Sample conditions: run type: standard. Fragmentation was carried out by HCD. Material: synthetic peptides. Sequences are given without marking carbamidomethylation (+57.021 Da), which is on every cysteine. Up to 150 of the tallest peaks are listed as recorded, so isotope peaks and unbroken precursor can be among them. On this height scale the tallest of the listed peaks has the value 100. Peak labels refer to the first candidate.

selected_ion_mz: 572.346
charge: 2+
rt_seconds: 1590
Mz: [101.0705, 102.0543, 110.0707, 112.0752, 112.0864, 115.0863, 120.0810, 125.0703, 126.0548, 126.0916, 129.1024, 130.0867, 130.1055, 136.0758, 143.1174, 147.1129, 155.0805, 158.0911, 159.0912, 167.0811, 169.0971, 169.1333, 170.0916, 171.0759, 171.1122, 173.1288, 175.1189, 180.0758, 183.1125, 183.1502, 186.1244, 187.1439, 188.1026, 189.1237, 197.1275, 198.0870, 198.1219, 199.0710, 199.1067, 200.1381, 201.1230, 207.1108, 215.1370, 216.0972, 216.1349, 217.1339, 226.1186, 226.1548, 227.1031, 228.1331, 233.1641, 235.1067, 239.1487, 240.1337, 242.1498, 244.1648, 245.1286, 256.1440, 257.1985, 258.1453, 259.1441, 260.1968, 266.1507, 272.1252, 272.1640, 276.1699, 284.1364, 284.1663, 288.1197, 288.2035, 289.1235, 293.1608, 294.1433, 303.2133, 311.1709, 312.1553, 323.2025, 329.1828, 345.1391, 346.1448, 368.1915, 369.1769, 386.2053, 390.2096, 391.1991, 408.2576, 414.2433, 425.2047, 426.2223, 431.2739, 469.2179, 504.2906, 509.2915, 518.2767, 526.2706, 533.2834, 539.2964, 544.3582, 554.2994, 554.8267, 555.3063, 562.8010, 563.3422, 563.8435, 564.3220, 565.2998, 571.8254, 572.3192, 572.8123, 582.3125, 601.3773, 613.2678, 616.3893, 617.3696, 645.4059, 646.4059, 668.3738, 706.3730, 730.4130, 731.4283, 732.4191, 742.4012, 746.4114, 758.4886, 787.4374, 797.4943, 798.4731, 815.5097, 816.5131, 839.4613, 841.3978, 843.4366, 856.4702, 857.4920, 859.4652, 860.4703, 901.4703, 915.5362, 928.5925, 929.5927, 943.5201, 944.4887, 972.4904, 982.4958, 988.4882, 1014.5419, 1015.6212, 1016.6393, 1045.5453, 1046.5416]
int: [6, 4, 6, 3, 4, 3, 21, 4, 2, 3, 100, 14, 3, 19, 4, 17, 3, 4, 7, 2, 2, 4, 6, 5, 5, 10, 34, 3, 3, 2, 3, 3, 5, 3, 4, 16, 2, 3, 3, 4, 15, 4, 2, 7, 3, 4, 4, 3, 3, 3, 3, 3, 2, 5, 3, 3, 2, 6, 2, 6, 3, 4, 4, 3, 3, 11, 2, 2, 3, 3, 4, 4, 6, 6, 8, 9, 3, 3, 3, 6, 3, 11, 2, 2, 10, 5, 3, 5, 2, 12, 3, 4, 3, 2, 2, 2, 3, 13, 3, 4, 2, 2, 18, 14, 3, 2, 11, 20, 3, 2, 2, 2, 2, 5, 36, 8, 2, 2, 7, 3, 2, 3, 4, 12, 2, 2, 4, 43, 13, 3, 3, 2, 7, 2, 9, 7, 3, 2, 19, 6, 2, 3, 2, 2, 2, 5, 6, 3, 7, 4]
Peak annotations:
m/z 175.1189: y1+
m/z 303.2133: y2+
m/z 431.2739: y3+
m/z 544.3582: y4+
m/z 645.4059: y5+
m/z 323.2025: y5++
m/z 758.4886: y6+
m/z 815.5097: y7+
m/z 408.2576: y7++
m/z 928.5925: y8+
m/z 1015.6212: y9+
m/z 216.0972: b2+
m/z 329.1828: b3+
m/z 386.2053: b4+
m/z 158.0911: y1-NH3+
m/z 414.2433: y3-NH3+
m/z 797.4943: y7-H2O+
m/z 798.4731: y7-NH3+
m/z 198.0870: b2-H2O+
m/z 199.0710: b2-NH3+
m/z 311.1709: b3-H2O+
m/z 312.1553: b3-NH3+
m/z 368.1915: b4-H2O+
m/z 369.1769: b4-NH3+
m/z 101.0705: a1+
m/z 188.1026: a2+
m/z 563.3422: parent-H2O++
m/z 240.1337: internal-SLG-H2O
m/z 258.1453: internal-SLG
m/z 112.0864: Imm-R-NH3
m/z 563.8435: parent-H2O++ isotope
m/z 646.4059: y5+ isotope
m/z 816.5131: y7+ isotope
m/z 929.5927: y8+ isotope
Sequences that fit:
1) QSLGLTIQKR, very strong
Chemical formula: C49H90N16O15 | Theoretical neutral mass: 1142.6772 Da | Neutral mass: 1142.677 Da | Stretches of unproven order: none